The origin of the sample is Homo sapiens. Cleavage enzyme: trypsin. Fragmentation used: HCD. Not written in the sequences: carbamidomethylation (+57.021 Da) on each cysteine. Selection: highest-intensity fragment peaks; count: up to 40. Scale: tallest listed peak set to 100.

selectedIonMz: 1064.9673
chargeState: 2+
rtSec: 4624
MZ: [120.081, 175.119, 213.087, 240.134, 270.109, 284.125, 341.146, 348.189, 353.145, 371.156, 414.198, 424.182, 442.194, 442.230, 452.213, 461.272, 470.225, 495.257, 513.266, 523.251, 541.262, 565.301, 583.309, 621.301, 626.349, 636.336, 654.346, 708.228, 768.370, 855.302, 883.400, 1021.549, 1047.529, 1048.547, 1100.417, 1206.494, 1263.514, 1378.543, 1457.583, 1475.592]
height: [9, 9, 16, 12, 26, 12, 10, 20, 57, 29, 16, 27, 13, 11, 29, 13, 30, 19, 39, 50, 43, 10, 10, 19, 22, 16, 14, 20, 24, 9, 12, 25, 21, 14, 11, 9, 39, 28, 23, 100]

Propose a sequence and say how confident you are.
- APDGTVIPN(deam)GYCDFCLGGSK (confidence 99%)

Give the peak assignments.
120.08 → imm F
213.09 → int. PD
270.11 → int. PDG
284.13 → b(3)
341.15 → b(4)
348.19 → y(4)
371.16 → int. PDGT
414.20 → a(5)
424.18 → b(5)-H2O
442.19 → b(5)
461.27 → y(5)
470.23 → int. PDGTV
513.27 → a(6)
523.25 → b(6)-H2O
541.26 → b(6)
583.31 → int. PDGTVI
621.30 → y(6)
626.35 → a(7)
636.34 → b(7)-H2O
654.35 → b(7)
708.23 → int. PN(deam)GYCD
768.37 → y(7)
883.40 → y(8)
1206.49 → y(10)
1263.51 → y(11)
1378.54 → y(12)
1457.58 → y(13)-H2O
1475.59 → y(13)

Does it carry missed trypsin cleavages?
Count: 0.

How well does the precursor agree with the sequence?
Calc. m/z 1064.9693, error -1.9 ppm.

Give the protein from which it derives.
Zinc finger protein neuro-d4 (DPF1, Q92782), residues 263 to 282.